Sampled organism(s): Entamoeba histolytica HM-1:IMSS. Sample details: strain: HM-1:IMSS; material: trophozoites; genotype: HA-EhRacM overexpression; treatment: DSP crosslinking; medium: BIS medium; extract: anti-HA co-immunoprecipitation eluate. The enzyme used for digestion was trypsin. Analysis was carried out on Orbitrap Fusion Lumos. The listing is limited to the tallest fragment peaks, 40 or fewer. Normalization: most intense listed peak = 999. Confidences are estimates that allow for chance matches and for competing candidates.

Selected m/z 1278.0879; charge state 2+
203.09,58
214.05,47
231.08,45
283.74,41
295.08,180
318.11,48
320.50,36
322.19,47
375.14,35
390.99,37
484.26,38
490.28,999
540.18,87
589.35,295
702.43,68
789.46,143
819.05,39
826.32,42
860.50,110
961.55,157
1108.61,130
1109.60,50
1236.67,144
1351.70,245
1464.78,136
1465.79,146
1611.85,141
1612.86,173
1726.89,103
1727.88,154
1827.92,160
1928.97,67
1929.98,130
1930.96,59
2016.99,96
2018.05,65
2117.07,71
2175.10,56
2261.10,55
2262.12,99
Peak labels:
322.19 y2
490.28 y4
589.35 y5
702.43 y6
789.46 y7
860.50 y8
961.55 y9
1108.61 y10
1236.67 y11
1351.70 y12
1464.78 y13
1611.85 y14
1726.89 y15
1827.92 y16
1928.97 y17
2117.07 y19
2261.10 y21
295.08 b2
540.18 b5
231.08 b2-CH4SO
318.11 b3-CH4SO
1465.79 y13 13C
1612.86 y14 13C
1727.88 y15 13C
1929.98 y17 13C
Ranked matches: {"M[Oxidation]M[Oxidation]SGTSTTDFLDQFTASIVPAFR": "highly likely, 90%"}
PTMs: oxidation on M1 and oxidation on M2; Elemental formula: C111H171N27O38S2; Calculated monoisotopic mass: 2554.1720 Da; Precursor mass error: -4.2 ppm; Bonds covered: 18 of 22; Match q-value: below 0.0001; Protein match: phosphatidylinositol 3-kinase (EHI_096560, C4LWG8); Residues: 191-213; Organism: Entamoeba histolytica; Observed mass: 2554.161 Da